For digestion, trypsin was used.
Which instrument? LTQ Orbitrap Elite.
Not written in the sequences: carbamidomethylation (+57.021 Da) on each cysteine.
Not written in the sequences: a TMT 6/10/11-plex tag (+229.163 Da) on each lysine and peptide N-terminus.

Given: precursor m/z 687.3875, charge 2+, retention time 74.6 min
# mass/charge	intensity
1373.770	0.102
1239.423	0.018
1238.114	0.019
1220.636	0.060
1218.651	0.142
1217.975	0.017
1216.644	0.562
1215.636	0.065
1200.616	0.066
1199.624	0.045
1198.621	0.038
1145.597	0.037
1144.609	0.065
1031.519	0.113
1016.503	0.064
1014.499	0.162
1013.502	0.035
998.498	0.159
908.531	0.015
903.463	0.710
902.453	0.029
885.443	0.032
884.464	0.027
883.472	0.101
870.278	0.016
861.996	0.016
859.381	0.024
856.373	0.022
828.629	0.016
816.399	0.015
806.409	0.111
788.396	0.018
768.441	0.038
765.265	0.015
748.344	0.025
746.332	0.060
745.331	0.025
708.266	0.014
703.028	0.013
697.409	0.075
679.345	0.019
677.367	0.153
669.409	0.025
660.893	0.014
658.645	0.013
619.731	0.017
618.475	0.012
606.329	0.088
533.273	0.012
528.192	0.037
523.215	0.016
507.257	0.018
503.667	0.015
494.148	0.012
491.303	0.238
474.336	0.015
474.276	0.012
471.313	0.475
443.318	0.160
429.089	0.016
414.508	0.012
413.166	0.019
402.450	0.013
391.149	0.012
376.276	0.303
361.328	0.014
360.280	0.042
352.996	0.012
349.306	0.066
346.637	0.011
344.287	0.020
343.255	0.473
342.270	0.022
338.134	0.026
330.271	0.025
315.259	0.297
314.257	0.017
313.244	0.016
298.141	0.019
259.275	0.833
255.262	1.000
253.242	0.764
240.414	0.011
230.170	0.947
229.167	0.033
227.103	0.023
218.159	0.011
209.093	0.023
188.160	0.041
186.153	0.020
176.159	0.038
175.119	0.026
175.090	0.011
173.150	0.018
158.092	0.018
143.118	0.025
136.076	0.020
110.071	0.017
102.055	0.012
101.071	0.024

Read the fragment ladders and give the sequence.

Neutral precursor mass: 1372.760 Da, from m/z 687.3875 at charge 2+.

y ions in order from the C-terminus, measured from water plus a proton (19.018):
y1 376.276: +357.258 = K(+229.16)
y2 491.303: +115.027 = D
y3 606.329: +115.026 = D
y4 677.367: +71.038 = A
y5 806.409: +129.042 = E
y6 903.463: +97.054 = P
y7 1031.519: +128.056 = Q
Beyond the last y ion, up to the whole peptide (MH+): 342.25 = L/I with the terminal +229.16

b ladder, starting at 1.007 for a proton, read from the N-terminus:
b1 343.255: +342.248 = L/I with the terminal +229.16
b2 471.313: +128.058 = Q
b4 697.409: +226.096 = possibly E + P (order not shown)
b5 768.441: +71.032 = A
b6 883.472: +115.031 = D
b7 998.498: +115.026 = D
End of the b ladder to MH+ - H2O: 357.26 = K(+229.16)

The peptide comes out as LQPEADDK, calculated mass 1372.760 Da. The mass differences alone cannot distinguish L from I.

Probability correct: 99%
Annotation:
mz,ion
101.071,imm Q
102.055,imm E
230.170,intact tag
298.141,int. PEA
315.259,a1
343.255,b1
376.276,y1
413.166,int. PEAD
443.318,a2
471.313,b2
474.276,y2-17
491.303,y2
507.257,y7-18^2+
528.192,int. PEADD
606.329,y3
669.409,a4
677.367,y4
697.409,b4
768.441,b5
788.396,y5-18
806.409,y5
883.472,b6
885.443,y6-18
903.463,y6
998.498,b7
1013.502,y7-18
1014.499,y7-17
1031.519,y7
1373.770,precursor